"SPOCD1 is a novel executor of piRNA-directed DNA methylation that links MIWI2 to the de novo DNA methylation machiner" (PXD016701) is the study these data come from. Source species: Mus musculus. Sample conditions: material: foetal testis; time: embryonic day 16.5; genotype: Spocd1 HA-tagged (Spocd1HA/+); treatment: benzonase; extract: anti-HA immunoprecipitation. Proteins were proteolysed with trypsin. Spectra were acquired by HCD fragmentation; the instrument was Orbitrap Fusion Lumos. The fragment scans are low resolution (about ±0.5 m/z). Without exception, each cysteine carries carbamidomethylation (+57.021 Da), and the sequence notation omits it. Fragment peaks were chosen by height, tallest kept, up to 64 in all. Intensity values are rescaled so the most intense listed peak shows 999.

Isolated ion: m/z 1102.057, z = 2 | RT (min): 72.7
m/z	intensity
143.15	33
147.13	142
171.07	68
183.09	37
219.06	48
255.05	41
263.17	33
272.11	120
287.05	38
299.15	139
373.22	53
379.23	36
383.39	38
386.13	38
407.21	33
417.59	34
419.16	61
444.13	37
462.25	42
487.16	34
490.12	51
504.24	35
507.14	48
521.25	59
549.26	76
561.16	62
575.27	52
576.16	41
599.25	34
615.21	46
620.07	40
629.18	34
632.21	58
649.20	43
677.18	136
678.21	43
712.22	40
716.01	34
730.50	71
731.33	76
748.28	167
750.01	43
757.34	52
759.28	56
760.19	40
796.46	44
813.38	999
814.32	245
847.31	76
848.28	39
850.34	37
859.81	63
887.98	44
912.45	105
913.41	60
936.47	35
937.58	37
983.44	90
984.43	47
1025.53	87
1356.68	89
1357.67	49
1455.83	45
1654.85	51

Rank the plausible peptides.
1. AVQYSGAAVTSGGAAVPSGGAATPR - secure

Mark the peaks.
272.11 → y2
373.22 → y3
629.18 → y7
813.38 → y9
912.45 → y10
983.44 → y11
1356.68 → y16
1455.83 → y17
1654.85 → y20
171.07 → b2
299.15 → b3
462.25 → b4
549.26 → b5
677.18 → b7
748.28 → b8
847.31 → b9
255.05 → y2-NH3
731.33 → b8-NH3
143.15 → a2
521.25 → a5
649.20 → a7
678.21 → b7 isotope
814.32 → y9 isotope
848.28 → b9 isotope
913.41 → y10 isotope
984.43 → y11 isotope
1357.67 → y16 isotope

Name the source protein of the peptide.
Armadillo repeat-containing X-linked protein 2 (Armcx2, Q6A058), residues 319 to 343.

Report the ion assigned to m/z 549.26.
m/z 549.26 = b5; the first 5 residues (AVQYS), charge 1+.

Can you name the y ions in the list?
y2, y3, y7, y9, y10, y11, y16, y17 and y20.